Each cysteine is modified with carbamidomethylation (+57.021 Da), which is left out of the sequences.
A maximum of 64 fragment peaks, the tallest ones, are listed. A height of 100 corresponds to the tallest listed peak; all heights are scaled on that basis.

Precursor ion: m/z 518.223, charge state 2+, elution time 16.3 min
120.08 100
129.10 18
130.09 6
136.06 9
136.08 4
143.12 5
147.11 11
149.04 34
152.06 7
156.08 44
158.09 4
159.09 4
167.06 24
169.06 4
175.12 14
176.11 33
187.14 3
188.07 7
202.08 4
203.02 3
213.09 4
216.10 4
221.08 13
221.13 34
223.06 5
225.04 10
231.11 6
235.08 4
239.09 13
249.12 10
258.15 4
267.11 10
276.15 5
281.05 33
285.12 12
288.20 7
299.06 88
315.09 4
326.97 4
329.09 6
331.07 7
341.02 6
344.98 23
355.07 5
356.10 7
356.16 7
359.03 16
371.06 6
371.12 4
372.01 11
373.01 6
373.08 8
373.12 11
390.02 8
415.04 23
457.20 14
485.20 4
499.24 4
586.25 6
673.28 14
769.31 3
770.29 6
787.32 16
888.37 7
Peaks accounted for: 120.08 imm. F; 156.08 y1; 221.13 a2; 231.11 b2-H2O; 249.12 b2; 267.11 y2-H2O; 285.12 y2; 356.16 y3; 457.20 y4; 586.25 y5; 673.28 y6; 769.31 y7-H2O; 770.29 y7-NH3; 787.32 y7; 888.37 y8
Proposed peptide: FTNSETAEH
Estimated probability: 0.99
Modifications: none; Explained intensity: 35%; Backbone bonds with an ion: 8 of 8; Protein match: Tyrosine-protein kinase BTK (BTK, Q06187); Observed mass: 1034.431 Da; Residues the ladder does not order: none

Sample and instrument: This one is from Homo sapiens. Recorded for this sample: strain: MOLM-14; material: cells; genotype: NRAS G12C; extract: multiplexed kinase inhibitor bead enrichment. The sample was digested using trypsin. Fragment spectra were generated by HCD and measured on Q Exactive HF.